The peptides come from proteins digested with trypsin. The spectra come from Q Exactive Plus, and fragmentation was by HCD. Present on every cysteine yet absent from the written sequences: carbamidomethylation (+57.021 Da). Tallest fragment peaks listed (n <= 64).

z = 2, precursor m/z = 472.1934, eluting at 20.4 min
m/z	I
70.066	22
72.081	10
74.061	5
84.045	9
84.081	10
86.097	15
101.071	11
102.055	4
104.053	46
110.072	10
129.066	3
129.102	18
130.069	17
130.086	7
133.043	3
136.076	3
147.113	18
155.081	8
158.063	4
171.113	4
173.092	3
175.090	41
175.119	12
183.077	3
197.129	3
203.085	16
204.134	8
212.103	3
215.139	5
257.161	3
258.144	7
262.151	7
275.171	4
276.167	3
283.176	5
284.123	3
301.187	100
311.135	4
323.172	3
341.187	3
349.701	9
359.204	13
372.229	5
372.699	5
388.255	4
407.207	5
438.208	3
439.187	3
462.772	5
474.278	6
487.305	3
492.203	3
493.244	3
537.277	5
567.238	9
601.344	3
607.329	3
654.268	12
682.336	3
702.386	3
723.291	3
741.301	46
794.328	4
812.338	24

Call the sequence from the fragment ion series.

For the precursor at m/z 472.1934 in charge state 2+, the neutral mass is 942.372 Da.

Stepping through the y ions from the C-terminus, beginning from water plus a proton (19.018):
y1 175.119: +156.101 = R
y2 276.167: +101.048 = T
y3 407.207: +131.040 = M
y4 567.238: +160.031 = C(+57.02)
y5 654.268: +87.030 = S
y6 741.301: +87.033 = S
y7 812.338: +71.037 = A
Last y ion to whole peptide (MH+): 131.04 = M

For the matched peptide, MASSCMTR, the calculated mass is 942.372 Da.

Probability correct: 99%
Annotation:
175.12  y1
276.17  y2
407.21  y3
567.24  y4
284.12  y4++
654.27  y5
741.30  y6
812.34  y7
203.09  b2
723.29  y6-H2O
794.33  y7-H2O
175.09  a2
74.06  immonium T
104.05  immonium M
133.04  immonium C(cam)